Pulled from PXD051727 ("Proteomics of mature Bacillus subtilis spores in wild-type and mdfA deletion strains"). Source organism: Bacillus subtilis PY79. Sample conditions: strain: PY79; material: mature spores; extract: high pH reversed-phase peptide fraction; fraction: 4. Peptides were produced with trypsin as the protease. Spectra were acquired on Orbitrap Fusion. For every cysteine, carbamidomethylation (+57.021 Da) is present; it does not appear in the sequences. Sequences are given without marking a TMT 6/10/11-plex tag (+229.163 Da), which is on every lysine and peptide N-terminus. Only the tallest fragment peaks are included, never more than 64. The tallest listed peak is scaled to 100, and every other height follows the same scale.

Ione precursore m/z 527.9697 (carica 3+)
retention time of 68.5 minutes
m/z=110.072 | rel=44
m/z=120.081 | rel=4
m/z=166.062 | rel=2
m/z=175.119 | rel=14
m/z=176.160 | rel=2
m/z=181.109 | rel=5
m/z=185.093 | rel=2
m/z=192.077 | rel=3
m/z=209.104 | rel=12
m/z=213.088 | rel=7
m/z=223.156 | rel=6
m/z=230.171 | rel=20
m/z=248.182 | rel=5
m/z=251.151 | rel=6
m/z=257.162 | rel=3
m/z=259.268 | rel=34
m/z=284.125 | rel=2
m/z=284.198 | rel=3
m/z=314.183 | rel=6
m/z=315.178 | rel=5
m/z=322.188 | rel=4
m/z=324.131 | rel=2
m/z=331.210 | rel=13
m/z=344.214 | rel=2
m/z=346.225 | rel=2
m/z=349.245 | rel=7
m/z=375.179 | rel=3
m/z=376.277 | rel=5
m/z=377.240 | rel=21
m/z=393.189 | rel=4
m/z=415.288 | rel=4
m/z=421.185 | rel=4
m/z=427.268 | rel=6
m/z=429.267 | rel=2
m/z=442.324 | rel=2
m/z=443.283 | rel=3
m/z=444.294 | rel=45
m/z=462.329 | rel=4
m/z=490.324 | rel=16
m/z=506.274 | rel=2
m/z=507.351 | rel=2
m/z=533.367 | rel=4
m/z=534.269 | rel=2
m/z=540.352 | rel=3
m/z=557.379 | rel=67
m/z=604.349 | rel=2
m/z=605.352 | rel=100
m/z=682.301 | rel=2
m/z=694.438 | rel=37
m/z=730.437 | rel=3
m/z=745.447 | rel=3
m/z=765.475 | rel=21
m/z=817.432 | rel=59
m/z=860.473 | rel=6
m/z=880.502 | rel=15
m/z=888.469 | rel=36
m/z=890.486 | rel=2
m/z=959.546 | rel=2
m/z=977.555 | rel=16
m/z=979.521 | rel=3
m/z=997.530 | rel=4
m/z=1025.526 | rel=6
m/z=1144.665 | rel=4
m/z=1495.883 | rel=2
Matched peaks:
mz,ion
175.119,y1 +R
331.210,y3 +GV
444.294,y4 +L
557.379,y5 +L
694.438,y6 +H
765.475,y7 +A
880.502,y8 +D
977.555,y9 +P
377.240,b1 +F
490.324,b2 +I
605.352,b3 +D
817.432,b5 +PD
888.469,b6 +A
1025.526,b7 +H
257.162,y2-NH3
314.183,y3-NH3
427.268,y4-NH3
540.352,y5-NH3
959.546,y9-H2O
349.245,a1
462.329,a2
860.473,a6
997.530,a7
181.109,internal-AH-CO
185.093,internal-DP-CO
209.104,internal-AH
213.088,internal-DP
223.156,internal-HL-CO
251.151,internal-HL
284.125,internal-PDA
284.198,internal-LLG
322.188,internal-AHL
324.131,internal-DAH
421.185,internal-PDAH
534.269,internal-PDAHL
110.072,imm H
120.081,imm F
230.171,intact tag
Peptide candidates: {"FIDPDAHLLGVR": "99%"}
Elemental formula: C70[13C]4H117N18[15N]O19
Calculated mass: 1580.8878 Da
Explained intensity: 86%
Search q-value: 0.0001
Protein: Putative hydrolase MhqD (mhqD, O34842)
Protein positions: 33-44
Organism: Bacillus subtilis
Order not shown by the fragments: G10-V11